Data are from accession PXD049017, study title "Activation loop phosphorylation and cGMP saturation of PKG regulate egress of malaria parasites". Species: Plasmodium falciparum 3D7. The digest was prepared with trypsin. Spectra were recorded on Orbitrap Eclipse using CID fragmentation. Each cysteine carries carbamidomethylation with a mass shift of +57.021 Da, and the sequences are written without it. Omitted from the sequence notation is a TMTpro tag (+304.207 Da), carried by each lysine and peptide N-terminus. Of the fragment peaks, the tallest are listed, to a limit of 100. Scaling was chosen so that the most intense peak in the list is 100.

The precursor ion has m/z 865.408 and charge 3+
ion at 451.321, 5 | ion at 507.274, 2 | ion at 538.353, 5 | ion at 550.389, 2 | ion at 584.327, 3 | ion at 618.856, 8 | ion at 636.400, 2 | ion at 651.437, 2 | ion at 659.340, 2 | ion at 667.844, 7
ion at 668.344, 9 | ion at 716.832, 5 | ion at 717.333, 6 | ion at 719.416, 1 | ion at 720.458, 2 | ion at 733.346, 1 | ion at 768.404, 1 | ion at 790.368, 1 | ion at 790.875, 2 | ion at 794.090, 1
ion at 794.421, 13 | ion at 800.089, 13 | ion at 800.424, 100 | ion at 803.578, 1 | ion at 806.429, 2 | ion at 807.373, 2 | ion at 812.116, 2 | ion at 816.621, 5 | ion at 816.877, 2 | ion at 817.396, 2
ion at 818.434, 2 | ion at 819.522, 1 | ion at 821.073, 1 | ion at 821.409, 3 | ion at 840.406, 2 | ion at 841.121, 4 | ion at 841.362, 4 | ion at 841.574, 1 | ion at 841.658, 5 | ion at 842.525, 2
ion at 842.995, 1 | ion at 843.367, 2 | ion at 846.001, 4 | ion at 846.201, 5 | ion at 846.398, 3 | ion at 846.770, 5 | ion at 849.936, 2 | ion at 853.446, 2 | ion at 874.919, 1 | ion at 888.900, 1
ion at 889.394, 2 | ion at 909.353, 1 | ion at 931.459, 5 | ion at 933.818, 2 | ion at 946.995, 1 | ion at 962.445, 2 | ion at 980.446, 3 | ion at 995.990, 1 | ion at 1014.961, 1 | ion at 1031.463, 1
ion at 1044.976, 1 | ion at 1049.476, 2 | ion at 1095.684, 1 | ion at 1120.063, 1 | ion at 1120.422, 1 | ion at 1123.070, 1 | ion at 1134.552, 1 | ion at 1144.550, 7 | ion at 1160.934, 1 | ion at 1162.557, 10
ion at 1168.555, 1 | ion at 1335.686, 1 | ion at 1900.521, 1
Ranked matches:
#1 SDYYESIPS[+79.9663]HNVS[+79.9663]LSK: very strong, 99%
Mods: phosphorylation on S9 and phosphorylation on S13
Monoisotopic mass: 2593.2000 Da
Matched intensity: 56%
From protein: Major facilitator superfamily domain-containing protein, putative (PF3D7_0916000, Q8I2Z2)
Position in protein: 621-636
Organism: Plasmodium falciparum
Observed mass: 2593.202 Da
Ions assigned:
451.321 → y1
538.353 → y2
651.437 → y3
818.434 → y4
716.832 → y9 2+
507.274 → b2
962.445 → b5
1049.476 → b6
1162.557 → b7
888.900 → b12 2+
720.458 → y4-H3PO4
800.424 → y4-H2O
819.522 → y5-H3PO4
667.844 → y9-H3PO4 2+
1031.463 → b6-H2O
1144.550 → b7-H2O
733.346 → b10-H3PO4 2+
790.368 → b11-H3PO4 2+
668.344 → y9-H3PO4 2+ M+1
717.333 → y9 2+ M+1
790.875 → b11-H3PO4 2+ M+1
889.394 → b12 2+ M+1